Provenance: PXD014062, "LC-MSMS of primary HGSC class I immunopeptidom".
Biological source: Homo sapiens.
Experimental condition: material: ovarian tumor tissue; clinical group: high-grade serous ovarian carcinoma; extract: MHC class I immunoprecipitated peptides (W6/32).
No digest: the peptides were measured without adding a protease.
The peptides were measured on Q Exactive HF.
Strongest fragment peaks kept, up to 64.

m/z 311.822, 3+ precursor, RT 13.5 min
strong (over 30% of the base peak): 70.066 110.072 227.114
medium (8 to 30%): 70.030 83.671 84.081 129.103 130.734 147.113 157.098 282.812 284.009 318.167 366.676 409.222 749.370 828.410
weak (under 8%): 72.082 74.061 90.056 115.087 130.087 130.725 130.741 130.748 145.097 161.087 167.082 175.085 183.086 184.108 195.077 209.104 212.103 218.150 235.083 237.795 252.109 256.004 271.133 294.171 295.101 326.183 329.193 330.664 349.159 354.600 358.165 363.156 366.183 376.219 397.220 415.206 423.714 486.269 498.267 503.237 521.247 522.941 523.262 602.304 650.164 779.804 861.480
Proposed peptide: SPNHTAVHA, probability 99%
Elemental formula: C39H60N14O13 | Theoretical neutral mass: 932.4464 Da | Share of listed intensity explained: 66% | Backbone bonds with an ion: 8 of 8 | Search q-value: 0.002 | Protein: Homeodomain-interacting protein kinase 3 (HIPK3, Q9H422) | Precursor neutral mass: 932.444 Da | Stretches of unproven order: none
Peak annotations:
| m/z | ion |
|---|---|
| 70.066 | Imm-P |
| 72.082 | Imm-V |
| 74.061 | Imm-T |
| 90.056 | y1 |
| 110.072 | Imm-H |
| 157.098 | a2 |
| 167.082 | b2-H2O |
| 184.108 | internal PN-CO |
| 209.104 | y2-H2O |
| 212.103 | internal PN |
| 227.114 | y2 |
| 252.109 | internal NH |
| 282.812 | y8 3+ |
| 318.167 | y6 2+ |
| 326.183 | y3 |
| 366.183 | y7-H2O 2+ |
| 366.676 | y7-NH3 2+ |
| 397.220 | y4 |
| 409.222 | internal HTAV |
| 415.206 | y8-NH3 2+ |
| 423.714 | y8 2+ |
| 498.267 | y5 |
| 521.247 | internal PNHTA |
| 749.370 | y7 |
| 828.410 | y8-H2O |